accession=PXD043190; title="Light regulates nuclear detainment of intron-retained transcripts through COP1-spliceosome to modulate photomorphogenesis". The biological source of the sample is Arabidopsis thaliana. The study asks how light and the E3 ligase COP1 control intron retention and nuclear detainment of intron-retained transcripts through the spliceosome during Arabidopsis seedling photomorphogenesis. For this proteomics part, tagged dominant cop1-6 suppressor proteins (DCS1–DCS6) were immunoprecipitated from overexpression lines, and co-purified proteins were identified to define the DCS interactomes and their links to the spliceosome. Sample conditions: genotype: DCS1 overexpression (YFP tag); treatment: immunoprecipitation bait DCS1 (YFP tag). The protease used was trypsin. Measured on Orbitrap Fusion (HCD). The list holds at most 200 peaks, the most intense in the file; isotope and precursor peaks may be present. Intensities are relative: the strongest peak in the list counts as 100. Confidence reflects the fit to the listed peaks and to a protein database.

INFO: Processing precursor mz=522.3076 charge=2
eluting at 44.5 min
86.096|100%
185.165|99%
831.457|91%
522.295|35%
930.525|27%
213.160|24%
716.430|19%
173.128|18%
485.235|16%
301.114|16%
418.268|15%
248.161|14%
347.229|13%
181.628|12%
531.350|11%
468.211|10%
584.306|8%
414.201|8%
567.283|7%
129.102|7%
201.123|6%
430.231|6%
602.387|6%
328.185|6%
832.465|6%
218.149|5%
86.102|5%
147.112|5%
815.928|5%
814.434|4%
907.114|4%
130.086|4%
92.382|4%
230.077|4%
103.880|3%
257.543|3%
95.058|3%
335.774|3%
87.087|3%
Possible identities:
- IVDNALAVTK - secure
PTMs: none
Monoisotopic mass: 1042.6023 Da
Precursor error: -1.5 ppm
Share of listed intensity explained: 79%
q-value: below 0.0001
Protein: Partial AB-hydrolase lipase domain-containing protein (At1g73920, A0A654ENQ6)
Protein's organism: Arabidopsis thaliana
Order not shown by the fragments: none
Matched peaks:
m/z 86.096: immonium L/I
m/z 129.102: y1-18
m/z 130.086: y1-17
m/z 147.112: y1
m/z 173.128: int(VT-28)
m/z 185.165: a2
m/z 201.123: int(VT)
m/z 213.160: b2
m/z 230.077: int(DN)
m/z 248.161: y2
m/z 301.114: int(DNA)
m/z 328.185: b3
m/z 347.229: y3
m/z 414.201: int(DNAL)
m/z 418.268: y4
m/z 531.350: y5
m/z 602.387: y6
m/z 716.430: y7
m/z 814.434: y8-17
m/z 831.457: y8
m/z 832.465: y8 M+1
m/z 930.525: y9